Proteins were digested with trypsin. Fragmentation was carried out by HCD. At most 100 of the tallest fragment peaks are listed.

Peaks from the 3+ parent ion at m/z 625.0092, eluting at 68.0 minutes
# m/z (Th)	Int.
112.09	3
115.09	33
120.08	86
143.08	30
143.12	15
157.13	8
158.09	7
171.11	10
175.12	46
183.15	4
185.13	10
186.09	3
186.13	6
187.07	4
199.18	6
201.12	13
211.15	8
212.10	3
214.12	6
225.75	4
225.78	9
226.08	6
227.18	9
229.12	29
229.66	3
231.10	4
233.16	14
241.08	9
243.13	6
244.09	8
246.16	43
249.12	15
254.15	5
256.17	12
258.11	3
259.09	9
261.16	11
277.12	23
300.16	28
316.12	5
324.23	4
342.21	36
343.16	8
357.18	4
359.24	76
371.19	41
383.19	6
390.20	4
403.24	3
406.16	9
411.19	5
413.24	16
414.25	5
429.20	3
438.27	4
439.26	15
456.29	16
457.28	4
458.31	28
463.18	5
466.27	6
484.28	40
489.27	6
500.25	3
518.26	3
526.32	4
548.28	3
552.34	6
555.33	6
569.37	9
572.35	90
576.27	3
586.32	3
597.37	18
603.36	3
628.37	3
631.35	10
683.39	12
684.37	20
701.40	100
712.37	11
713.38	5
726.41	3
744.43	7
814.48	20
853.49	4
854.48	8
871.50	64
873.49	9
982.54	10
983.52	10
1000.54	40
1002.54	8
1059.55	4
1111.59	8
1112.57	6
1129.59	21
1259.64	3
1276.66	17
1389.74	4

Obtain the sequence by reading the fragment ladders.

Precursor m/z = 625.0092, charge = 3+, neutral mass = 1872.006 Da.

Series: y; read from: C-terminus; start: water plus a proton (19.018):
y1 175.12: +156.10 = R
y2 246.16: +71.04 = A
y3 359.24: +113.08 = L/I
y4 458.31: +99.07 = V
y5 572.35: +114.04 = N
y6 701.40: +129.05 = E
y7 814.48: +113.08 = L/I
y8 871.50: +57.02 = G
y9 1000.54: +129.04 = E
y10 1129.59: +129.05 = E
y11 1276.66: +147.07 = F
y12 1389.74: +113.08 = L/I
From the last y ion to the whole peptide (MH+): 483.27 = residues not identified by this step

b-ion ladder, read starting at the N-terminus, from a single proton (1.007):
b2 143.08: +142.07 = a mass that would fit A + A
b3 256.17: +113.09 = L/I
b4 371.19: +115.02 = D
b5 484.28: +113.09 = L/I
b6 597.37: +113.09 = L/I
b7 744.43: +147.06 = F
b? 1059.55: +315.12 = a mass that would fit E + W

These steps get as far as [gap 142.07]LDLLFEEGLENVLAR, leaving the gaps open. Each L may be isoleucine.

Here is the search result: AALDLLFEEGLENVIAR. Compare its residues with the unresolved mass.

The gap of 142.07 is AA, calculated 142.074.
Peptide mass: 1871.999 Da (calculated).

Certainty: 99%
Ions assigned:
m/z 175.12: y1
m/z 246.16: y2
m/z 359.24: y3
m/z 458.31: y4
m/z 229.66: y4^2
m/z 572.35: y5
m/z 701.40: y6
m/z 814.48: y7
m/z 871.50: y8
m/z 1000.54: y9
m/z 1129.59: y10
m/z 1276.66: y11
m/z 1389.74: y12
m/z 143.08: b2
m/z 256.17: b3
m/z 371.19: b4
m/z 484.28: b5
m/z 597.37: b6
m/z 744.43: b7
m/z 1059.55: b10
m/z 158.09: y1-NH3
m/z 555.33: y5-NH3
m/z 683.39: y6-H2O
m/z 684.37: y6-NH3
m/z 853.49: y8-H2O
m/z 854.48: y8-NH3
m/z 982.54: y9-H2O
m/z 983.52: y9-NH3
m/z 1111.59: y10-H2O
m/z 1259.64: y11-NH3
m/z 466.27: b5-H2O
m/z 115.09: a2
m/z 569.37: a6
m/z 143.12: internal GL-CO
m/z 157.13: internal AL-CO
m/z 171.11: internal GL
m/z 185.13: internal AL
m/z 186.13: internal NV-CO
m/z 187.07: internal EG
m/z 199.18: internal LL-CO
m/z 201.12: internal LD-CO
m/z 214.12: internal NV
m/z 226.08: internal EN-H2O
m/z 227.18: internal LL
m/z 229.12: internal LD
m/z 231.10: internal EE-CO
m/z 233.16: internal LF-CO
m/z 241.08: internal EE-H2O
m/z 243.13: internal LE
m/z 244.09: internal EN
m/z 249.12: internal FE-CO
m/z 259.09: internal EE
m/z 261.16: internal LF
m/z 277.12: internal FE
m/z 300.16: internal ALD
m/z 316.12: internal EEG
m/z 342.21: internal LDL
m/z 343.16: internal ENV
m/z 357.18: internal LEN
m/z 390.20: internal LFE
m/z 406.16: internal FEE
m/z 413.24: internal ALDL
m/z 429.20: internal EEGL
m/z 463.18: internal FEEG
m/z 489.27: internal DLLF
m/z 112.09: imm R-NH3
m/z 120.08: imm F